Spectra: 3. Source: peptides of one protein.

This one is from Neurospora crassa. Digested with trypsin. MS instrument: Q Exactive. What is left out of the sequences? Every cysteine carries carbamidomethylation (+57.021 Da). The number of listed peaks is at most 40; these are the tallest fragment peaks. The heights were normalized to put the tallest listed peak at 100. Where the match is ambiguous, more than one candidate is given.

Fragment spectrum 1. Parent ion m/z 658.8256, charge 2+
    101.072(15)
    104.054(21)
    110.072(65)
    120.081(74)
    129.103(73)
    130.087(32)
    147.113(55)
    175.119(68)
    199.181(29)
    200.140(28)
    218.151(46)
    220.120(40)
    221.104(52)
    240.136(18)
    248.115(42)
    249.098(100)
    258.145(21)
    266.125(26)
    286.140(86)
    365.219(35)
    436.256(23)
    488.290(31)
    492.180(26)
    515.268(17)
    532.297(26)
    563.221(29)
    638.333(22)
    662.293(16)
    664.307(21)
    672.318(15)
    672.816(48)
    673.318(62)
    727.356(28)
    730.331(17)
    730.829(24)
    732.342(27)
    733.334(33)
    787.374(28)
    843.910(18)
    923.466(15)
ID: QHQDAVAMAFAK, 0.99
Fragment ions:
147.113 y1
218.151 y2
365.219 y3
436.256 y4
638.333 y6
923.466 y9
266.125 b2
129.103 y1-H2O
130.087 y1-NH3
200.140 y2-H2O
248.115 b2-H2O
249.098 b2-NH3
492.180 b4-NH3
563.221 b5-NH3
662.293 b6-NH3
732.342 b7-H2O
733.334 b7-NH3
101.072 a1
286.140 internal-DAV
104.054 M immonium
110.072 H immonium
120.081 F immonium

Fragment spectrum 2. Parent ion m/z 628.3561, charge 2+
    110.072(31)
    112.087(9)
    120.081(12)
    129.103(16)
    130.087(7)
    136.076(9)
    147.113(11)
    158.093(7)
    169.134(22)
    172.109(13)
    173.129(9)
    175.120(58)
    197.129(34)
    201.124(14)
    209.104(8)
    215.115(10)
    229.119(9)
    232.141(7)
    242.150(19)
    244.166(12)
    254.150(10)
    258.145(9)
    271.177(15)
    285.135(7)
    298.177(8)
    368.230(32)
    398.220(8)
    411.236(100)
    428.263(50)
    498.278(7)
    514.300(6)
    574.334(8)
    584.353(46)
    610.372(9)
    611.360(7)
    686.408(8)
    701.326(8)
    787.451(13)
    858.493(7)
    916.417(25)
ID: IFHATPSIIEK, 0.99
Fragment ions:
147.113 y1
686.408 y6
787.451 y7
858.493 y8
498.278 y9^2+
398.220 b3
129.103 y1-H2O
130.087 y1-NH3
258.145 y2-H2O
110.072 H immonium
120.081 F immonium

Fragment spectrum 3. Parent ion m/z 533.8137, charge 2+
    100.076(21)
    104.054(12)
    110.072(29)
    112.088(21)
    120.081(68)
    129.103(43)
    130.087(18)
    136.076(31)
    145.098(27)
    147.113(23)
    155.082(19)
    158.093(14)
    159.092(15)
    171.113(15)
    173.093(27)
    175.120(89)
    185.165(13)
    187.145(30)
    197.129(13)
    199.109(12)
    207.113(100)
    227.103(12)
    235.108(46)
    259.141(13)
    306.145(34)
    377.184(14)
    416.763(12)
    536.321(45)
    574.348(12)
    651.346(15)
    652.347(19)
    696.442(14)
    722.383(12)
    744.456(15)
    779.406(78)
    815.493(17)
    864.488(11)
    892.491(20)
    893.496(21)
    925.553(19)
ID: SFAAVIFRR, 0.99
Fragment ions:
175.120 y1
416.763 y7^2+
235.108 b2
306.145 b3
377.184 b4
158.093 y1-NH3
574.348 y4-NH3
744.456 y6-NH3
815.493 y7-NH3
207.113 a2
171.113 internal-AV
112.088 R-NH3 immonium
120.081 F immonium

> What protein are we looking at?
Importin subunit beta-3 (NCU02357, Q7S4W9).

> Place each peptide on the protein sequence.
SFAAVIFRR (64-72), IFHATPSIIEK (165-175), QHQDAVAMAFAK (176-187).

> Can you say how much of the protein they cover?
32 of 1096 residues covered (3%).